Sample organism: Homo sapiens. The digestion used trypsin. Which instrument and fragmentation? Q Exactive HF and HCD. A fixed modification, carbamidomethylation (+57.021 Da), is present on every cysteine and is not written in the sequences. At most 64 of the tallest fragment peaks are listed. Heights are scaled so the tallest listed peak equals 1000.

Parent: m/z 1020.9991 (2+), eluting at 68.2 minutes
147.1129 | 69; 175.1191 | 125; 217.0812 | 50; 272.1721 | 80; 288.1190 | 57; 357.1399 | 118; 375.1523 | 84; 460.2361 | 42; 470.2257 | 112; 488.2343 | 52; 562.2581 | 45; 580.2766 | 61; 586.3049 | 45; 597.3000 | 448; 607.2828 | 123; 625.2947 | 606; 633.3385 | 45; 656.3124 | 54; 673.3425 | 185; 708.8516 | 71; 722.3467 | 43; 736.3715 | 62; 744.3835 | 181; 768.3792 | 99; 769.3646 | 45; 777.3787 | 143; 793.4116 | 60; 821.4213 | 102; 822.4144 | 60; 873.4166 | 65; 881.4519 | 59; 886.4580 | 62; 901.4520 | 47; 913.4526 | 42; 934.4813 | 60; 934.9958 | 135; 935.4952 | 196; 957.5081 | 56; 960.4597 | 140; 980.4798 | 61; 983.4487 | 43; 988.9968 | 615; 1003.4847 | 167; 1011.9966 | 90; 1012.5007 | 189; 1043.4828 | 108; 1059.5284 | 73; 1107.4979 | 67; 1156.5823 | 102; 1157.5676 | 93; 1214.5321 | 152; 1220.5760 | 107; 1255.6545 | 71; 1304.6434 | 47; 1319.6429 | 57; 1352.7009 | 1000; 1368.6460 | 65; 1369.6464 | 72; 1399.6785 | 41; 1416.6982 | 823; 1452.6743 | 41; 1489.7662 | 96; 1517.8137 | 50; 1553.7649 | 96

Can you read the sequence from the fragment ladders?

Precursor m/z 1020.9991 at 2+ works out to 2039.984 Da neutral mass.

Stepping through the y ions from the C-terminus, beginning from water plus a proton (19.018):
y1 175.1191: +156.1013 = R
y? 673.3425: +498.2234 = a gap (residues unknown)
y? 744.3835: +71.0410 = A
y? 873.4166: +129.0331 = E
y? 960.4597: +87.0431 = S
y? 1107.4979: +147.0382 = M(+15.99)
y? 1220.5760: +113.0781 = L/I
y? 1319.6429: +99.0669 = V
y? 1416.6982: +97.0553 = P
y? 1553.7649: +137.0667 = H
MH+ - last y ion: 487.23 = a gap (residues unknown)

Start at 1.007 (a proton) and follow the b series from the N-terminus:
b2 217.0812: +216.0739 = possibly D + T, or E + S (order not shown)
b3 288.1190: +71.0378 = A
b4 375.1523: +87.0333 = S
b5 488.2343: +113.0820 = L/I
b6 625.2947: +137.0604 = H
b7 722.3467: +97.0520 = P
b8 821.4213: +99.0746 = V
b? 1368.6460: +547.2247 = a gap (residues unknown)

Combined: [216.0739 Da]ASLHPVLM(ox)SEA[498.2234 Da]R. These steps give only the mass of each gap. Any L could be I.

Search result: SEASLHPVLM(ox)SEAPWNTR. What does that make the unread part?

The gap of 216.0739 is SE, calculated 216.075.
The gap of 498.2234 is PWNT, calculated 498.223.
Total: 2039.973 Da calculated, 2039.984 Da from the precursor.

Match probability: 0.99
Explained peaks: y12-CH4SO at 1352.70, y12 at 1416.70, p-CH4SO^2 at 989.00, b6 at 625.29, a6 at 597.30, p-H2O^2+i at 1012.50, y5 at 673.34, y6 at 744.38, y13^2 at 777.38, y8 at 960.46, y1 at 175.12, b6-H2O at 607.28, b4-H2O at 357.14, b5-H2O at 470.23, y10 at 1220.58, b8 at 821.42, y10-CH4SO at 1156.58, y13-H2O^2 at 768.38, y13-CH4SO at 1489.77, y13 at 1553.76, p-H2O^2 at 1012.00, b4 at 375.15, b13+i at 1369.65, y12^2 at 708.85, y9 at 1107.50, b13 at 1368.65, y7 at 873.42, y11 at 1319.64, b3 at 288.12, y5-NH3 at 656.31, b5 at 488.23, b2 at 217.08, b13-CH4SO at 1304.64, b7 at 722.35, y12-NH3 at 1399.68